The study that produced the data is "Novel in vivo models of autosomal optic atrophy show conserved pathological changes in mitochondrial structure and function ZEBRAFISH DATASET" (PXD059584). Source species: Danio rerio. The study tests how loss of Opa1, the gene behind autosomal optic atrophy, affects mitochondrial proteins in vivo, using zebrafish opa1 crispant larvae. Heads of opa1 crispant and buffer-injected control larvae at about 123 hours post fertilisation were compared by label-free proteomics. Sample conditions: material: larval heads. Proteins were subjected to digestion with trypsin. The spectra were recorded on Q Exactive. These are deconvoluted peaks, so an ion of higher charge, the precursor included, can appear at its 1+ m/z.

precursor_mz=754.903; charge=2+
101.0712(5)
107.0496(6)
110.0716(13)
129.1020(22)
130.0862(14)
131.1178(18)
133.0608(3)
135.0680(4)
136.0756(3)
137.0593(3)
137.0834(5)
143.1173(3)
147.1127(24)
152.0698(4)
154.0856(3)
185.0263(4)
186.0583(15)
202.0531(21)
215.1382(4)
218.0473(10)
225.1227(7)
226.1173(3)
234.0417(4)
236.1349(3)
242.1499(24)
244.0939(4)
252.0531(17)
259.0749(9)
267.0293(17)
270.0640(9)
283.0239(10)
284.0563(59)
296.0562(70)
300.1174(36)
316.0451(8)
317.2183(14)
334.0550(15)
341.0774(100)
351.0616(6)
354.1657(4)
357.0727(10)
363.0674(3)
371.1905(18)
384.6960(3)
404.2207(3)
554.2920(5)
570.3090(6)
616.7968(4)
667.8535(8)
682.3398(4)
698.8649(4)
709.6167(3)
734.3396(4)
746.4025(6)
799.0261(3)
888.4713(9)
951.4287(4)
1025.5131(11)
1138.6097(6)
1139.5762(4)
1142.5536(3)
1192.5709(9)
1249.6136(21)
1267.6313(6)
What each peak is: y1 (147.1127), b2 (242.1499), y1-18 (129.1020), b10 (1249.6136), b3 (371.1905), y1-17 (130.0862), y3 (317.2183), immonium H (110.0716), y8 (1025.5131), y7 (888.4713), b9 (1192.5709), b2-17 (225.1227), y10 (1267.6313), precursor-17(2+) (746.4025), y9 (1138.6097), immonium Q (101.0712), b3-17 (354.1657), b10-17(2+) (616.7968)
Peptide: LQELHNRWDGLK
Probability correct: 99%
Modifications: none; Molecular formula: C67H105N21O19; Calculated monoisotopic mass: 1507.7896 Da; Share of listed intensity explained: 28%; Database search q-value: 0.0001; Protein: Spectrin alpha chain, non-erythrocytic 1 (sptan1, A0A8M9PQF2); Residues: 865-876; Protein's organism: Danio rerio; Stretches of unproven order: L1-Q2, N6-D9